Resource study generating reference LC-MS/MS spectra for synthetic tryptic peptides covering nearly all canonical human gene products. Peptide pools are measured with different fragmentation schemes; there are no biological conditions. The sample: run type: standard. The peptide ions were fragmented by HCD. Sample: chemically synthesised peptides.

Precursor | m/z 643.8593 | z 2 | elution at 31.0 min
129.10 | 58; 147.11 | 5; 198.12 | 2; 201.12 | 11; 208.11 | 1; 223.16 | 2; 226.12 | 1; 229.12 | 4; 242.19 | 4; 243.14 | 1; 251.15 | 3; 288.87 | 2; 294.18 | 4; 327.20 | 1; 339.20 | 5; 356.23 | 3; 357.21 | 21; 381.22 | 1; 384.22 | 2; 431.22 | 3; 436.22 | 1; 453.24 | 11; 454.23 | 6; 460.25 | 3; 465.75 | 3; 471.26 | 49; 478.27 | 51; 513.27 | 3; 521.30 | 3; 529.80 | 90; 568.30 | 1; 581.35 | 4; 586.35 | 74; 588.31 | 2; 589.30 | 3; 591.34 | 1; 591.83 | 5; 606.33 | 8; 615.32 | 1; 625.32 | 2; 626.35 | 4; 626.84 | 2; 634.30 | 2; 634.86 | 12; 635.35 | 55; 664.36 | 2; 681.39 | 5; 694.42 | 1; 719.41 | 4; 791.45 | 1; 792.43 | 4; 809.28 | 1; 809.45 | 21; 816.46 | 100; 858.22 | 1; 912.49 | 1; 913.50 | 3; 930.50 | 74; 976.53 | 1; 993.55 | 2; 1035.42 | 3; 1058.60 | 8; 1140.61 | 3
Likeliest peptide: DIKNPIQPSFK (0.99)
Mods: none; Monoisotopic mass: 1285.7030 Da; Error: +0.8 ppm; Share of listed intensity explained: 93%; Bond coverage: 10 of 10
Ion assignments:
129.10,y(1)-H2O
147.11,y(1)
198.12,int. QP-CO
201.12,a(2)
226.12,int. QP
229.12,b(2)
242.19,int. IK
243.14,int. KN
294.18,y(2)
339.20,b(3)-H2O
356.23,int. IKN
357.21,b(3)
381.22,y(3)
453.24,b(4)-H2O
454.23,b(4)-NH3
465.75,y(8)^2+
471.26,b(4)
478.27,y(4)
521.30,y(9)-NH3^2+
529.80,y(9)^2+
568.30,b(5)
586.35,y(10)^2+
588.31,y(5)-H2O
589.30,y(5)-NH3
606.33,y(5)
634.86,p-H2O^2+
635.35,p-NH3^2+
664.36,b(6)-NH3
681.39,b(6)
719.41,y(6)
791.45,b(7)-H2O
792.43,b(7)-NH3
809.45,b(7)
816.46,y(7)
912.49,y(8)-H2O
930.50,y(8)
1058.60,y(9)
1140.61,b(10)